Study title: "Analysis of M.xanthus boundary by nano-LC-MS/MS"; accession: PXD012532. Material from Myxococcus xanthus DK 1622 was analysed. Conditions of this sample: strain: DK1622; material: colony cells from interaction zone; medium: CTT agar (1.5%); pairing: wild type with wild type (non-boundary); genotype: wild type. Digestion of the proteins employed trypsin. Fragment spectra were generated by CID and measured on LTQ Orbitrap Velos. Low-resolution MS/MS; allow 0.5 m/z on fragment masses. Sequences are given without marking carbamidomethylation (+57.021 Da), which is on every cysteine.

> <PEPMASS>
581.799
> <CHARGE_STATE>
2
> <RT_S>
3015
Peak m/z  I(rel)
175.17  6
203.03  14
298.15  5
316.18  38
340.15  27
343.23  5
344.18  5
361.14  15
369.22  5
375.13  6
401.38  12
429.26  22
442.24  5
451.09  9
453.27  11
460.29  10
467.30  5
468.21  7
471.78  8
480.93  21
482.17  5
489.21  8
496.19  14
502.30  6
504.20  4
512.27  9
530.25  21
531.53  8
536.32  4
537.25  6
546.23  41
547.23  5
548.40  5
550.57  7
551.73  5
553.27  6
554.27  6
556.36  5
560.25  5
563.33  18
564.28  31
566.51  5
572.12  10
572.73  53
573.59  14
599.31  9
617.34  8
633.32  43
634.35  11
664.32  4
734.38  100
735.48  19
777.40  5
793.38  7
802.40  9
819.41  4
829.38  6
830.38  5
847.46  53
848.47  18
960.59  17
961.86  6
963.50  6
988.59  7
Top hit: MAILTSGQGER
Confidence: 0.99
PTMs: none
Elemental formula: C47H83N15O17S
Theoretical neutral mass: 1161.5812 Da
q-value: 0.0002
From protein: DUF4139 domain-containing protein (MXAN_0657, Q1DEJ8)
Organism: Myxococcus xanthus
Neutral mass: 1161.583 Da
Peak annotations:
m/z 361.14: y3
m/z 489.21: y4
m/z 546.23: y5
m/z 633.32: y6
m/z 734.38: y7
m/z 847.46: y8
m/z 960.59: y9
m/z 480.93: y9^2
m/z 203.03: b2
m/z 316.18: b3
m/z 429.26: b4
m/z 530.25: b5
m/z 617.34: b6
m/z 802.40: b8
m/z 988.59: b10
m/z 343.23: y3-H2O
m/z 829.38: y8-H2O
m/z 471.78: y9-H2O^2
m/z 298.15: b3-H2O
m/z 512.27: b5-H2O
m/z 599.31: b6-H2O
m/z 502.30: a5
m/z 572.73: parent-H2O^2
m/z 547.23: y5+i
m/z 634.35: y6+i
m/z 735.48: y7+i
m/z 848.47: y8+i